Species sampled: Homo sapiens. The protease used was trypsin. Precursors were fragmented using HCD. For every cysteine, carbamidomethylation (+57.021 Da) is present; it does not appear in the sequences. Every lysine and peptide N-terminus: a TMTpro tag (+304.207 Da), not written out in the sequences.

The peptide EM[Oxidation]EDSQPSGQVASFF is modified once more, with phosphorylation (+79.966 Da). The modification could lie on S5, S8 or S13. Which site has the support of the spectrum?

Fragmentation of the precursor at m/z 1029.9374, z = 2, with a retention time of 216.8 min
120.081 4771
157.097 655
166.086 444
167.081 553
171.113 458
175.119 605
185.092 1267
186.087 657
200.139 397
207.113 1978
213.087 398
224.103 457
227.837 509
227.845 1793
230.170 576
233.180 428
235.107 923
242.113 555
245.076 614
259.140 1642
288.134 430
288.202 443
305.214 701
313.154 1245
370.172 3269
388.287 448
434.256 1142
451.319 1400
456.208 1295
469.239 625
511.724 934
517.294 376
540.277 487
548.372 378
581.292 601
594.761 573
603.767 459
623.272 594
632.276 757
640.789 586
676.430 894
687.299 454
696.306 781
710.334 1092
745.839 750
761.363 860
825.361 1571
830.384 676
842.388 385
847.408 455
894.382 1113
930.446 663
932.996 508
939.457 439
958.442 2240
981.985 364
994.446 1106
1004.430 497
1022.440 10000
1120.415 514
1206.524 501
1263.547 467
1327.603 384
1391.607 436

Modified at S5: EM[Oxidation]EDS[Phospho]QPSGQVASFF. Agreement with y9 at 939.457 and b6 at 1120.415 is found for S5 but not for S8. Evidence: y9 at 939.457 and b6 at 1120.415. Fits S5. Does not fit S13.

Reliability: firm, 99%
Explained peaks:
- b6-H3PO4, 1022.440
- F immonium, 120.081
- QPSG internal, 370.172
- b4, 825.361
- y2, 313.154
- b1, 434.256
- b5-H3PO4, 894.382
- b3, 710.334
- b4-CH4SO, 761.363
- cleaved tag, 305.214
- PSGQV internal, 469.239
- b2, 581.292
- PSG internal, 242.113
- b6, 1120.415
- b8-H3PO4, 1206.524
- PSGQVA internal, 540.277
- b9-H3PO4, 1263.547
- PSG-H2O internal, 224.103
- y1, 166.086
- y9, 939.457
- b10-H3PO4, 1391.607
- b2-CH4SO, 517.294